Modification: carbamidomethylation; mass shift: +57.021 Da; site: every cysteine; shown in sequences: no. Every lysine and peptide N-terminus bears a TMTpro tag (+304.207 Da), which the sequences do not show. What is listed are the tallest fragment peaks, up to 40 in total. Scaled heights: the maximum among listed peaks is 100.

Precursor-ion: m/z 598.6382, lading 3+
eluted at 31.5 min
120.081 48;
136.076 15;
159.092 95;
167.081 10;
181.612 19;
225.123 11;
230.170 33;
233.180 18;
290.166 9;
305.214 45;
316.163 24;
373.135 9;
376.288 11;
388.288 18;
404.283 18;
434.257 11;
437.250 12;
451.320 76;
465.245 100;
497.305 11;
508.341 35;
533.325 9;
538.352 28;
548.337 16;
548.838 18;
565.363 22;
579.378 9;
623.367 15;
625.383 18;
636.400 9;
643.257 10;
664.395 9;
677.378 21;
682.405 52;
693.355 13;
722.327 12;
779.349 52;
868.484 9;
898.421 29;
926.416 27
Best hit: CPCGFWGSSK [near certain]
PTMs: only the fixed ones; Formula: C67[13C]14H122N16[15N]4O21S2; Precursor mass error: +2.3 ppm; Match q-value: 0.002
Fragment matches: 451.32 is y1 +K; 538.35 is y2 +S; 625.38 is y3 +S; 682.41 is y4 +G; 868.48 is y5 +W; 465.25 is b1 +C; 722.33 is b3 +PC; 779.35 is b4 +G; 926.42 is b5 +F; 664.40 is y4-H2O; 437.25 is a1; 898.42 is a5; 120.08 is immonium F; 159.09 is immonium W; 305.21 is tag ion

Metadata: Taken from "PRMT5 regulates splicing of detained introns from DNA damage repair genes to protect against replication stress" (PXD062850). Sample species: Homo sapiens. Recorded for this sample: material: Merkel cell carcinoma cells. Protein digestion was performed with trypsin. Data were collected with HCD fragmentation on Orbitrap Eclipse.